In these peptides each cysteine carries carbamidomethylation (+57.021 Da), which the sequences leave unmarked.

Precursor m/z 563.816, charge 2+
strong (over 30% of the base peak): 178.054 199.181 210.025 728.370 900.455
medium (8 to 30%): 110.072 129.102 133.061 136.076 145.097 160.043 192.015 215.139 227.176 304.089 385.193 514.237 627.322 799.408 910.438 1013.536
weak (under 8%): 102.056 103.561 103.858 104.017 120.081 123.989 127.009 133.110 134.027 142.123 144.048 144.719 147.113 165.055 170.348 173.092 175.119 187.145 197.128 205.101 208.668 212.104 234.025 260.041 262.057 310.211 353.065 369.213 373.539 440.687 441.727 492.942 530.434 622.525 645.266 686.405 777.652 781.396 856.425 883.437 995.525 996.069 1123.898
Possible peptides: {"ILTATIE(-18.01)NNR": "long shot, 30%"}
What each peak is: 175.12: y1, 514.24: y4, 627.32: y5, 728.37: y6, 799.41: y7, 900.46: y8, 1013.54: y9, 227.18: b2, 385.19: y3-H2O, 781.40: y7-H2O, 441.73: y8-H2O++, 995.53: y9-H2O, 310.21: b3-H2O, 199.18: a2

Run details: The sample was prepared from Homo sapiens. The study investigates how HDAC4 forms a complex with HDAC1/HDAC2 to deacetylate H2BK120 and support homologous recombination DNA repair, and how HDAC4 degradation contributes to senescence. For interactor discovery, GFP-tagged HDAC4 was pulled down from leiomyosarcoma cell lysates with GFP-Trap beads (V5-Trap beads as control) and the co-purified proteins were identified by LC-MS/MS. Sample conditions: strain: SK-LMS-1; material: cell lysate; genotype: HDAC4-GFP expression; treatment: HDAC4-GFP pull-down (GFP-Trap beads); extract: immunoprecipitate, in-gel trypsin digest; method: nano LC-MS/MS, Top20 data-dependent acquisition. Cleaved with trypsin. Precursor fragmentation: HCD.